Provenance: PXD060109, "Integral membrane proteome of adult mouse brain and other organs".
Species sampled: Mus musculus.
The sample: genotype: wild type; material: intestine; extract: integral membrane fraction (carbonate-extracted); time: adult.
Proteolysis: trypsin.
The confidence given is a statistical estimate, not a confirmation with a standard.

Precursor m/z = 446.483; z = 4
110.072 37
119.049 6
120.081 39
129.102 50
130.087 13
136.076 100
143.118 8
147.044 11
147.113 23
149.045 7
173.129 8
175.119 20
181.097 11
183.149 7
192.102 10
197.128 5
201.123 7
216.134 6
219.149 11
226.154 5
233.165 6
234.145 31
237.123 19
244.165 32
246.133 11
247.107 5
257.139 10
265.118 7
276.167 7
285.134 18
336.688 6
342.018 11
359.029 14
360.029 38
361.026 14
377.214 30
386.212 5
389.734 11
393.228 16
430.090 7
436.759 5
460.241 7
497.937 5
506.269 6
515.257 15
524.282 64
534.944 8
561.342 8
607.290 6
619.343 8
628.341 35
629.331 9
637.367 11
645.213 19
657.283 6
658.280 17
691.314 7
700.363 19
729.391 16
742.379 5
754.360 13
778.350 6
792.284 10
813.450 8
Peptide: [+57.0215]-YQLSIHKNPNASEPK
Certainty: long shot
Next best: YQLSIHK[+57.0215]NPNASEPK (long shot); YQLSIH[+57.0215]KNPNASEPK (long shot)
Observed mass: 1781.903 Da
Peak labels, taking the likeliest candidate:
110.072 37 imm. H
119.049 6 ?
120.081 39 ?
129.102 50 y1-H2O
130.087 13 y1-NH3
136.076 100 imm. Y
143.118 8 ?
147.044 11 ?
147.113 23 y1
149.045 7 ?
173.129 8 ?
175.119 20 ?
181.097 11 ?
183.149 7 ?
192.102 10 ?
197.128 5 ?
201.123 7 ?
216.134 6 ?
219.149 11 ?
226.154 5 y2-H2O
233.165 6 ?
234.145 31 ?
237.123 19 ?
244.165 32 y2
246.133 11 ?
247.107 5 ?
257.139 10 y5-H2O²⁺
265.118 7 ?
276.167 7 ?
285.134 18 ?
336.688 6 ?
342.018 11 ?
359.029 14 ?
360.029 38 ?
361.026 14 ?
377.214 30 ?
386.212 5 ?
389.734 11 ?
393.228 16 ?
430.090 7 ?
436.759 5 ?
460.241 7 y4
497.937 5 ?
506.269 6 ?
515.257 15 ?
524.282 64 ?
534.944 8 ?
561.342 8 ?
607.290 6 ?
619.343 8 ?
628.341 35 ?
629.331 9 ?
637.367 11 ?
645.213 19 ?
657.283 6 ?
658.280 17 ?
691.314 7 ?
700.363 19 ?
729.391 16 ?
742.379 5 y7
754.360 13 ?
778.350 6 ?
792.284 10 ?
813.450 8 ?